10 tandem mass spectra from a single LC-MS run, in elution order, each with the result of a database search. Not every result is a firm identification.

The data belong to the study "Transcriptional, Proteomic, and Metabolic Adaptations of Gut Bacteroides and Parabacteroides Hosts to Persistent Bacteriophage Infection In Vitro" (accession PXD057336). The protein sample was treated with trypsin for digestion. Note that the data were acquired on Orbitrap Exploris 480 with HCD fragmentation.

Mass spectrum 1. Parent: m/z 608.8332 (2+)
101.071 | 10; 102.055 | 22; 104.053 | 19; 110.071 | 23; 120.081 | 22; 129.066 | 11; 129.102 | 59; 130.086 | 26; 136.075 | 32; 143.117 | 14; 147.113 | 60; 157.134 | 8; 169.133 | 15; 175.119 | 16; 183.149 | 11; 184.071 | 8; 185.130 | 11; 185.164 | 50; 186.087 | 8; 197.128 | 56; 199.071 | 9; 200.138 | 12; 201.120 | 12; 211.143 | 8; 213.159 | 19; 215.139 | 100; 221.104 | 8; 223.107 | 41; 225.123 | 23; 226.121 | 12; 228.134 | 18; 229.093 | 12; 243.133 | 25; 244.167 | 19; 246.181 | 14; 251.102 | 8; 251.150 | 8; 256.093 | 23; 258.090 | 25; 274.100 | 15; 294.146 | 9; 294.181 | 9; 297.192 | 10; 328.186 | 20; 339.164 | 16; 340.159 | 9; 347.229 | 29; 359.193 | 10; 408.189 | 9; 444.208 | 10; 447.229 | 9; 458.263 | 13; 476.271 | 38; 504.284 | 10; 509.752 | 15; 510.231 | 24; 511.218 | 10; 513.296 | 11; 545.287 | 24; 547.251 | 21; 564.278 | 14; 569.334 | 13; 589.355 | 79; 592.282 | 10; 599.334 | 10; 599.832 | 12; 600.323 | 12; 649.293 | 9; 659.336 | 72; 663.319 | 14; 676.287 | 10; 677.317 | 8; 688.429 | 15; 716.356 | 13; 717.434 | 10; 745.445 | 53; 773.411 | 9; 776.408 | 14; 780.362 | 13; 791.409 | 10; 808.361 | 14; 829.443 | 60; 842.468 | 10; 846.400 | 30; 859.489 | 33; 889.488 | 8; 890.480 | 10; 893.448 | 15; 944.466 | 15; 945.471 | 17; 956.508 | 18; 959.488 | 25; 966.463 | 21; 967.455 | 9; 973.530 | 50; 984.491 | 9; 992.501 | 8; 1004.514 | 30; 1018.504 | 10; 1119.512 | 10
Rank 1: ELNNGVIETVK isolated at M+1, secure
Order not shown by the fragments: E1-L2
Fragment ions: a2 at 215.139, y5 at 589.355, y1 at 147.113, y1-H2O at 129.102, y7 at 745.445, y9 at 973.530, y4 at 476.271, y8 at 859.489, y3 at 347.229, y1-NH3 at 130.086, b2 at 243.133, b5-H2O at 510.231, b2-H2O at 225.123, a1 at 102.055, y9-NH3 at 956.508, b3-H2O at 339.164, y6 at 688.429, y2 at 246.181, y4-H2O at 458.263, y8-NH3 at 842.468, b5-NH3 at 511.218

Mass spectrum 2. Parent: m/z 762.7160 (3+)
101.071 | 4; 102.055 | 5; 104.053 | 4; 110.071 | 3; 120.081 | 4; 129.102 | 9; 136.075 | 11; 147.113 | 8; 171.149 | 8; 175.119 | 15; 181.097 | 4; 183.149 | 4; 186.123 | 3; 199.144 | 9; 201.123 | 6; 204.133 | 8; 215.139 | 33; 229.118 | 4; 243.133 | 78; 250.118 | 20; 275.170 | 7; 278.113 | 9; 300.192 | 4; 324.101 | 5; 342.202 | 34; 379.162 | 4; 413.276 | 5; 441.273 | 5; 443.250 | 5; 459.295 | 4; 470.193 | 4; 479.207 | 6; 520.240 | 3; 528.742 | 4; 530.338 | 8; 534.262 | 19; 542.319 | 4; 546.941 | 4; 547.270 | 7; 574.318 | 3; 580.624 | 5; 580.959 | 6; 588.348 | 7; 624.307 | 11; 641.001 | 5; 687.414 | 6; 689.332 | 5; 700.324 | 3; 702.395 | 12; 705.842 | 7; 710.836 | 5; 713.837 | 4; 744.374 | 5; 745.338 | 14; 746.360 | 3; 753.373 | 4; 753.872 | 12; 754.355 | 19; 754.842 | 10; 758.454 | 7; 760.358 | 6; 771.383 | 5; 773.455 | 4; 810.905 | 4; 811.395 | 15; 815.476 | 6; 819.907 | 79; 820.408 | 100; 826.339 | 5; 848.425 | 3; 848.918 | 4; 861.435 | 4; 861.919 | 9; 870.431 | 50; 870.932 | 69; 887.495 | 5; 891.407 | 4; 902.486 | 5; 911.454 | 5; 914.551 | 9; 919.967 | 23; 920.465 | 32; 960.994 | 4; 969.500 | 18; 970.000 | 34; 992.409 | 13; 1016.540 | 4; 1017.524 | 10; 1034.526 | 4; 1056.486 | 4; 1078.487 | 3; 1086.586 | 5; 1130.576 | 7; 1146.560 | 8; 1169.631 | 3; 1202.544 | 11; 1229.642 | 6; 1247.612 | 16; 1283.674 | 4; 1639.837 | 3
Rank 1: HKTDSEQMVVNEEAVSIVNR isolated at M+1, probable
Order not shown by the fragments: H1-M8, S16-N19
Fragment ions: y1 at 175.119, y5 at 588.348, y10 at 1130.576, y7 at 758.454, y11 at 1229.642, b8++ at 479.207, y6 at 687.414, E immonium at 102.055, y8 at 887.495, M immonium at 104.053, y9 at 1016.540, b9 at 1056.486, b9++ at 528.742, Q immonium at 101.071, H immonium at 110.071

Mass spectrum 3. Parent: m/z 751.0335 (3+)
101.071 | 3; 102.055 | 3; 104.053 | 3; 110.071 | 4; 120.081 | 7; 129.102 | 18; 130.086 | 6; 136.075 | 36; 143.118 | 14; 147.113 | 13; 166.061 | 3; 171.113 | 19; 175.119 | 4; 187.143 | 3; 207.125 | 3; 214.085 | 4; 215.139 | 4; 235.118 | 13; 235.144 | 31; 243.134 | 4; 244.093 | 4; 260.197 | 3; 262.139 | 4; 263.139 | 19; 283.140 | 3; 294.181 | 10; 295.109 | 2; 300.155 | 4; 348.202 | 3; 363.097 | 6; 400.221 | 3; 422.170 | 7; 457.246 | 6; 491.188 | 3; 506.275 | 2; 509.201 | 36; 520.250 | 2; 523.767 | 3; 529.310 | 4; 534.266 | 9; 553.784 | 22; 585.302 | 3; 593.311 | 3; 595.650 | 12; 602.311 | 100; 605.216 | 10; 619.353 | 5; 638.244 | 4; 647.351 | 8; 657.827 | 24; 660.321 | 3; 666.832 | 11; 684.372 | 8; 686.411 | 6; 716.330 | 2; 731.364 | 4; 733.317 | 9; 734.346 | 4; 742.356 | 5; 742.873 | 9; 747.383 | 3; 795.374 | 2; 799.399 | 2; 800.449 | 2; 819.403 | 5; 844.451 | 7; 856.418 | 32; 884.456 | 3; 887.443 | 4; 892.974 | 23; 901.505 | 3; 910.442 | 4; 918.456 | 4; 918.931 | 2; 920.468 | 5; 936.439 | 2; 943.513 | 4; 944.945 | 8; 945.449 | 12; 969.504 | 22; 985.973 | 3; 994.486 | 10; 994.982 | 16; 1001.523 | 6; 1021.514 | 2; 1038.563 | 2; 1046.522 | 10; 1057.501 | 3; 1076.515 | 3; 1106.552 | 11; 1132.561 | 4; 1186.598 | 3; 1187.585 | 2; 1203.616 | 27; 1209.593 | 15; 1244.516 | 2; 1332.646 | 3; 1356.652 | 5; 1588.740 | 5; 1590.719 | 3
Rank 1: VYVN(+0.98)GKPNNMMSNNPTEVLK isolated at M+1, favoured
Fragment ions: Y immonium at 136.075, b8-NH3 at 856.418, a2 at 235.144, b2 at 263.139, y1-H2O at 129.102, y18++ iso1 at 994.982, y1 at 147.113, y17++ iso1 at 945.449, y18++ at 994.486, y17++ at 944.945, y6 at 686.411, y9 at 1001.523, y1-NH3 at 130.086, y14 at 1588.740, y16++ at 887.443, y10 at 1132.561, E immonium at 102.055, M immonium at 104.053, y18-NH3++ at 985.973, y2 at 260.197, internal VN(+0.98)GK at 400.221, y7 at 800.449, y17-NH3++ at 936.439

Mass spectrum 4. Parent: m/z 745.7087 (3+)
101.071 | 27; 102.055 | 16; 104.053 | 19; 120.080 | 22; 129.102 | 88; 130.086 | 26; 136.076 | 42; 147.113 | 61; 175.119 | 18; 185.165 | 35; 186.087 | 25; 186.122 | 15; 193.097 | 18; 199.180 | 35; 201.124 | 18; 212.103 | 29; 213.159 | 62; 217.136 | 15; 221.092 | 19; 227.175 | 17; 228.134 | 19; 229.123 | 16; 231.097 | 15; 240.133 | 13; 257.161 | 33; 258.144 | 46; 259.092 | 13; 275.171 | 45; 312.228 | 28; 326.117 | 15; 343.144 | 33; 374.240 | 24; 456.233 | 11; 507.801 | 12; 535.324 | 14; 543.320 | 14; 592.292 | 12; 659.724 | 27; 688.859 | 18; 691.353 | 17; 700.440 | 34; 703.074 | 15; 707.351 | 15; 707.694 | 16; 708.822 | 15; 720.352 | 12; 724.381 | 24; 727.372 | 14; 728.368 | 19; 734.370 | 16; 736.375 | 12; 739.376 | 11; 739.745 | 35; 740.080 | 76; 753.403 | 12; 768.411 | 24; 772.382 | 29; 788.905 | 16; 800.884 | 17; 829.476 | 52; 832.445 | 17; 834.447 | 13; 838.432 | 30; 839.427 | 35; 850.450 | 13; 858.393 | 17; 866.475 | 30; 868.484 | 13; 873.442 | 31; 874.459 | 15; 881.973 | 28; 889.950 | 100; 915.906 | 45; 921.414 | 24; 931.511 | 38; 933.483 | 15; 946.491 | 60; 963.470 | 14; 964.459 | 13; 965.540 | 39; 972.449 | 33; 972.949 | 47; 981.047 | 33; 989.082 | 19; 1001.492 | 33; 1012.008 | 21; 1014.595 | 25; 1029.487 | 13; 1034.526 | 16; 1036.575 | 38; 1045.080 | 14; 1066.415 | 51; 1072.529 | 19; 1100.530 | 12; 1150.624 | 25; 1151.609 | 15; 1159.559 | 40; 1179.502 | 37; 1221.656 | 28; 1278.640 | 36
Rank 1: NPMITTEAPSRESLGDFLQK isolated at M+1, secure
Order not shown by the fragments: N1-P2, P9-D16, F17-L18
Fragment ions: y16++ at 889.950, y1-H2O at 129.102, y1 at 147.113, y17++ at 946.491, y2-NH3 at 258.144, y2 at 275.171, y15++ at 839.427, b3 at 343.144, y2-H2O at 257.161, b2 at 212.103, Q immonium at 101.071, y1-NH3 at 130.086, y13++ at 724.381, F immonium at 120.080, y18++ at 1012.008, M immonium at 104.053, y12++ at 688.859, E immonium at 102.055, y14++ at 788.905, b3-NH3 at 326.117, y4 at 535.324, prec-H2O+++ at 739.376

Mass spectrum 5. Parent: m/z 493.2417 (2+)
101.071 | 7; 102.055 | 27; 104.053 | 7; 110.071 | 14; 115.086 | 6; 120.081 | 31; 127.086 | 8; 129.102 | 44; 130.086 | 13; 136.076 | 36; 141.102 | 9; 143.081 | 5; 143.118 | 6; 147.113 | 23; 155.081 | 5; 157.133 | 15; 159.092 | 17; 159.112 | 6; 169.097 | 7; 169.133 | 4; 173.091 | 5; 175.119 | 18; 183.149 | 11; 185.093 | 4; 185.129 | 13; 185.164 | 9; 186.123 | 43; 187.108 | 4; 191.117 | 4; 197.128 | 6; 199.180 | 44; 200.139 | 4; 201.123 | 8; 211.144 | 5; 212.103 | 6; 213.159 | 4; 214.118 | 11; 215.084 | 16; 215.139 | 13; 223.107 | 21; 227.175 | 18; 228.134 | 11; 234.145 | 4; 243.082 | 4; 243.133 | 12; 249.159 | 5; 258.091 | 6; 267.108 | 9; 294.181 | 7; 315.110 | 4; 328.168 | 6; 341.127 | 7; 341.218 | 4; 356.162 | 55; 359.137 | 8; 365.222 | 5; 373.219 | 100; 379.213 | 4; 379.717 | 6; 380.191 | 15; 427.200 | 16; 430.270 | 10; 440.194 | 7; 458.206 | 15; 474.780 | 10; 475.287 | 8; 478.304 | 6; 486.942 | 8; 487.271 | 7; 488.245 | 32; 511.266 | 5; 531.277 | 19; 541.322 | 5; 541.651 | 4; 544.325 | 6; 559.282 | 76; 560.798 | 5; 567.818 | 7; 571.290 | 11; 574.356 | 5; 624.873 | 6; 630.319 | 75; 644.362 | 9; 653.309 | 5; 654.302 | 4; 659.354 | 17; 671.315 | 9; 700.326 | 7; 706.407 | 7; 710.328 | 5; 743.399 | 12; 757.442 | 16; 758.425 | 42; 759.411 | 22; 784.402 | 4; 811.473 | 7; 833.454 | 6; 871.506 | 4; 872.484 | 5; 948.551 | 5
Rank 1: C(+39.99)VLAADPTR, favoured
Fragment ions: y3 at 373.219, y5 at 559.282, y6 at 630.319, b3 at 356.162, y4 at 488.245, y1 at 175.119, a2 at 215.084, b4 at 427.200, y7 at 743.399, a3 at 328.168, b2 at 243.082

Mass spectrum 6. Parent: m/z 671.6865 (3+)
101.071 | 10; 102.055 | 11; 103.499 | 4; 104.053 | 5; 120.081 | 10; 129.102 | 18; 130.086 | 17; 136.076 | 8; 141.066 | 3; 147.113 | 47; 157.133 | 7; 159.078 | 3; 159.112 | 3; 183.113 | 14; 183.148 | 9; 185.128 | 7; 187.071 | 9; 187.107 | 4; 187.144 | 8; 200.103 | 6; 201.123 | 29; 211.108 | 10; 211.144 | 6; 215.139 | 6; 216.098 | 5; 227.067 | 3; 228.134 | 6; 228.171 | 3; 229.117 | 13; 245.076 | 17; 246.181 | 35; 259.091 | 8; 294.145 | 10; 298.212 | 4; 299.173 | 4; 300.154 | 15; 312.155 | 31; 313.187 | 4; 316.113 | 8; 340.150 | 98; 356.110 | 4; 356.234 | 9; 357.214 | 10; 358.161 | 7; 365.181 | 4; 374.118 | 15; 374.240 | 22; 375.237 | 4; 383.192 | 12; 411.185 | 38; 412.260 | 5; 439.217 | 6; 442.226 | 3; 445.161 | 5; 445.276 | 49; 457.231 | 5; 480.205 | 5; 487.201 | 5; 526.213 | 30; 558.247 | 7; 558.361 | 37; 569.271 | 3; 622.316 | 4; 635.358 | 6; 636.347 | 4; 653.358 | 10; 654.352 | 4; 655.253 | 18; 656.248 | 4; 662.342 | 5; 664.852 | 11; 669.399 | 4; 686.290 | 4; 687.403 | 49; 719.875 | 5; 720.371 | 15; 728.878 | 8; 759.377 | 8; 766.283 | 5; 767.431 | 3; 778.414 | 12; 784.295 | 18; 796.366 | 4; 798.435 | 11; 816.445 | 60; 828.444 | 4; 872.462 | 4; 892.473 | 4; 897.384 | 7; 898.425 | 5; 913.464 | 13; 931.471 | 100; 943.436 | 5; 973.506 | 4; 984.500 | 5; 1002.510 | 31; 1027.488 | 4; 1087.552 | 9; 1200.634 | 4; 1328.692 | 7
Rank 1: EVEVVQGAINTLHDNFVK isolated at M+1, secure
Order not shown by the fragments: E1-V2, D14-F16
Fragment ions: b3-H2O at 340.150, y1 at 147.113, y2 at 246.181, a2 at 201.123, y1-H2O at 129.102, y1-NH3 at 130.086, y13-NH3++ at 720.371, b2 at 229.117, y14++ at 778.414, a1 at 102.055, y12++ at 664.852, b2-H2O at 211.108, F immonium at 120.081, Q immonium at 101.071, y9 at 1087.552, y13++ at 728.878, y6 at 759.377, b3 at 358.161, y12 at 1328.692, b4-H2O at 439.217, y13-H2O++ at 719.875, b4 at 457.231, y3-H2O at 375.237, y10 at 1200.634, internal AIN at 299.173, y8 at 973.506, y11++ at 636.347, y16++ at 892.473, y5 at 622.316, y7 at 872.462, y2-H2O at 228.171

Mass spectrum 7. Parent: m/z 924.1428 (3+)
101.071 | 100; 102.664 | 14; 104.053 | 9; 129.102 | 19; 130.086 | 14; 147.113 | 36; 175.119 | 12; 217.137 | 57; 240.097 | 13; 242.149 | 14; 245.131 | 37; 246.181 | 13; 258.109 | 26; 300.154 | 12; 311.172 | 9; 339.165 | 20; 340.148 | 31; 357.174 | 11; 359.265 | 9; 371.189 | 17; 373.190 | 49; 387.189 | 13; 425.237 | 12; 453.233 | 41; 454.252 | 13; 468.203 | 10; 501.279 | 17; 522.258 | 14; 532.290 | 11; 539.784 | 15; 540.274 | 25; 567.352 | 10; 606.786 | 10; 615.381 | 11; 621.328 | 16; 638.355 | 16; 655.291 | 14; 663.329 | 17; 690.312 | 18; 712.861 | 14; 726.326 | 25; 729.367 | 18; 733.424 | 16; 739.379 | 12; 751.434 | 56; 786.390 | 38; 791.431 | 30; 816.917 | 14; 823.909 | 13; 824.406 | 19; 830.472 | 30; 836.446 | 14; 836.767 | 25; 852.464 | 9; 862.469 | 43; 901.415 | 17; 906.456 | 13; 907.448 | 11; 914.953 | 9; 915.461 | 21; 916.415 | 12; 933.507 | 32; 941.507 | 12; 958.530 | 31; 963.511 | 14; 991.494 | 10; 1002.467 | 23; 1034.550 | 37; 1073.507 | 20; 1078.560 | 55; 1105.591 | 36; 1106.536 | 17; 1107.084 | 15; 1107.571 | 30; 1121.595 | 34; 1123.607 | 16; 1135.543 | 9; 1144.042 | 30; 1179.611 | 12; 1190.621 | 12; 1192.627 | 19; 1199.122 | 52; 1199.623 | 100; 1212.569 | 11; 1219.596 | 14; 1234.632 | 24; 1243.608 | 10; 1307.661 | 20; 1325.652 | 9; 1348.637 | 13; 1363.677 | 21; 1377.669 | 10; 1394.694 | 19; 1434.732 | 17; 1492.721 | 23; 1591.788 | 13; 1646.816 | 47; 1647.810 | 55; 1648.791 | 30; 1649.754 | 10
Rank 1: MLQPSPVEKIPDGPTTPEIAYQMVK isolated at M+1, probable
Order not shown by the fragments: M1-L2, P4-S5, P6-I10, P11-D12, G13-T15, P17-E18, A20-M23
Fragment ions: Q immonium at 101.071, y22++ iso1 at 1199.623, a2 at 217.137, y15 iso1 at 1647.810, y9 at 1078.560, y22++ at 1199.122, b3 at 373.190, y15 at 1646.816, b2 at 245.131, y1 at 147.113, y15++ iso1 at 824.406, y1-H2O at 129.102, y13 at 1434.732, internal PSPVEK at 638.355, b10 at 1123.607, y9++ at 539.784, y20++ at 1107.084, y1-NH3 at 130.086, y15++ at 823.909, y2 at 246.181, y10 at 1179.611, y22-NH3++ at 1190.621, internal PTT at 300.154, y6 at 739.379, internal GPTT at 357.174, internal PVEKI at 567.352, M immonium at 104.053, y7 at 852.464

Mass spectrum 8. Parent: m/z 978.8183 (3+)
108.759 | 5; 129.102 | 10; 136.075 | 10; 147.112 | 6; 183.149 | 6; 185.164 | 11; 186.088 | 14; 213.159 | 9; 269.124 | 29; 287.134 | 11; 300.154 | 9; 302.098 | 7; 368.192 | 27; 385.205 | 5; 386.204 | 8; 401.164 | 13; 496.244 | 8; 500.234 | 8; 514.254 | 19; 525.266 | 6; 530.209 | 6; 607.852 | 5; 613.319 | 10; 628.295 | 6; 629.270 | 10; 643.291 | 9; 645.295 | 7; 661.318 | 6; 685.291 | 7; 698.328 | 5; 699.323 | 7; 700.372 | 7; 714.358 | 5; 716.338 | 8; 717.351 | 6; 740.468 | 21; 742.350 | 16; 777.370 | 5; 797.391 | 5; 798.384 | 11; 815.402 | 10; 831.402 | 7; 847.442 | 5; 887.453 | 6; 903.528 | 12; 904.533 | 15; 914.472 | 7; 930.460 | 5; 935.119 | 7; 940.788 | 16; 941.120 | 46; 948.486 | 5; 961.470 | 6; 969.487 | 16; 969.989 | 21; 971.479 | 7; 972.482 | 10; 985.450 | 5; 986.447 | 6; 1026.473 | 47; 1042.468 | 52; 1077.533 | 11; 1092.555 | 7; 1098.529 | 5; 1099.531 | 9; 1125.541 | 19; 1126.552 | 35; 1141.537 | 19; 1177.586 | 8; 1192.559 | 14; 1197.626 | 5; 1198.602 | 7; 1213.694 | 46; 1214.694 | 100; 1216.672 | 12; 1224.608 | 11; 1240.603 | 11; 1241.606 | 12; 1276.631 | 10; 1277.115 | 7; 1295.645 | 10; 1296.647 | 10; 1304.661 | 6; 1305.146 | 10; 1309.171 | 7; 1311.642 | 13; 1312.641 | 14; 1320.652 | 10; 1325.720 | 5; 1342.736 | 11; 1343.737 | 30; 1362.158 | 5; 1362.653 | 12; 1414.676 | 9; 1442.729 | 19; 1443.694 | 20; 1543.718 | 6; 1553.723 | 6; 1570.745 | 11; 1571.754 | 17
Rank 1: IPDGPTTPEIAYQMVKDETFAQTQPR isolated at M+1, probable
Order not shown by the fragments: D3-T7, P8-A11, Y12-V15, A21-R26
Fragment ions: y25+++ iso1 at 941.120, y19++ at 1126.552, y25+++ at 940.788, y10 at 1192.559, y24++ iso1 at 1362.653, y9 at 1077.533, prec-H2O+++ at 972.482, y11 at 1320.652, y23-H2O++ at 1295.645, Y immonium at 136.075, y14-NH3++ at 831.402, b11 at 1092.555, y6 at 700.372, a2 at 183.149, y7 at 847.442, y8 at 948.486, y24++ at 1362.158

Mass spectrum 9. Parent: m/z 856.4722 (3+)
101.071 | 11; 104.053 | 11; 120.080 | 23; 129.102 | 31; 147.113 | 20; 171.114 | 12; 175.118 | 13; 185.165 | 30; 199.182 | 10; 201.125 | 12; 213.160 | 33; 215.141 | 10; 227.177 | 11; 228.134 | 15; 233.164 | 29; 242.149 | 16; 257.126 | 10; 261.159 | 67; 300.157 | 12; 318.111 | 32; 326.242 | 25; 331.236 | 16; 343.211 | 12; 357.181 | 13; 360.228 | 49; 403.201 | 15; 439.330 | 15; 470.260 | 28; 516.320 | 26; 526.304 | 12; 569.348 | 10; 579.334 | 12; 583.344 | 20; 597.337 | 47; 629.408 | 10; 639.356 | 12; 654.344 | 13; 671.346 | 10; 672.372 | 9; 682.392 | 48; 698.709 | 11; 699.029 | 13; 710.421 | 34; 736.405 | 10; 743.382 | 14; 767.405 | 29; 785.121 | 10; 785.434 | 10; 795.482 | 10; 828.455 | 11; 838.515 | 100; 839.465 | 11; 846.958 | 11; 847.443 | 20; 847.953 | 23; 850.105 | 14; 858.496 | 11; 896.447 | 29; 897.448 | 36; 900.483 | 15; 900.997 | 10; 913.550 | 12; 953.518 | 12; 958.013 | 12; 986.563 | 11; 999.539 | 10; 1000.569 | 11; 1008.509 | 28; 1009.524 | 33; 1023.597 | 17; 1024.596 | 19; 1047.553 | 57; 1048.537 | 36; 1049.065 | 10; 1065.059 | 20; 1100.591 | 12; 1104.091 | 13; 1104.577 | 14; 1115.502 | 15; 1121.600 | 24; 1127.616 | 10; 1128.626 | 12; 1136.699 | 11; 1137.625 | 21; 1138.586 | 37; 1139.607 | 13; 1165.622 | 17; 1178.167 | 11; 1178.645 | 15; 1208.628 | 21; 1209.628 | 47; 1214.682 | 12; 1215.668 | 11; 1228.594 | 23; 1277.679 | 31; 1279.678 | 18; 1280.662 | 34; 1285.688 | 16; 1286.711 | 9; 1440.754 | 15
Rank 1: VIILLTDGTNNKGDISPLTAAEIAK, probable
Order not shown by the fragments: V1-I2, T6-D7, G8-K12, G13-I15, P17-E22, I23-A24
Fragment ions: b2 at 213.160, y1-H2O at 129.102, a2 at 185.165, y20++ at 1008.509, b3 at 326.242, y22++ at 1121.600, b11-NH3 at 1137.625, y1 at 147.113, y21++ at 1065.059, y13 at 1285.688, y3 at 331.236, y18++ at 900.483, b4 at 439.330, y9 at 913.550, y2-NH3 at 201.125, y10 at 1000.569

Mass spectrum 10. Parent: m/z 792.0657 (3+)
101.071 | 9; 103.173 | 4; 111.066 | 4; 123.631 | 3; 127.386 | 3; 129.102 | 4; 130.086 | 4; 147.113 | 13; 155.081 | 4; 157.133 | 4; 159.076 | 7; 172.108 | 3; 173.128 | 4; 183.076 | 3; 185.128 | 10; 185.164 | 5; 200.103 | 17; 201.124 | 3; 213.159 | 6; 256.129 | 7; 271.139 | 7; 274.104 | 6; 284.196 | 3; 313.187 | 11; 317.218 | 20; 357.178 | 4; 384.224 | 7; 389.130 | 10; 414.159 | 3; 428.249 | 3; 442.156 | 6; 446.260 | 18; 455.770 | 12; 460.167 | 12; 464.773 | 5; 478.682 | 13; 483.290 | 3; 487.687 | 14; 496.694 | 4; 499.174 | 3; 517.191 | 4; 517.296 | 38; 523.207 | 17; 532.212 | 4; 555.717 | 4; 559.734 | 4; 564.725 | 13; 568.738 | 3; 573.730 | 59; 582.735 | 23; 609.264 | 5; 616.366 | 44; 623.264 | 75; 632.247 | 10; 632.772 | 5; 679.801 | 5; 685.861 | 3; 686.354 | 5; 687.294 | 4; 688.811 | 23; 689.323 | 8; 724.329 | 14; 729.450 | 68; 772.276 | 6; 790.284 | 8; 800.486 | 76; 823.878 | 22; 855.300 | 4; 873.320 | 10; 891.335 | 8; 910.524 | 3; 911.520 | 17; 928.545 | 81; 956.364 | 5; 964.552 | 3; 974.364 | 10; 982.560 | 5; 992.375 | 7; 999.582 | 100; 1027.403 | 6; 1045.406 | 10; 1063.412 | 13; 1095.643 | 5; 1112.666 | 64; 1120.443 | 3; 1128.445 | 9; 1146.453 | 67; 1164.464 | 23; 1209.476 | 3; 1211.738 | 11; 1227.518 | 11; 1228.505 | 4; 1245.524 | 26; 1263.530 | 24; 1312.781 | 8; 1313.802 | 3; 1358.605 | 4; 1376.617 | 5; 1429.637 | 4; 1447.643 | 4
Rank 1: none found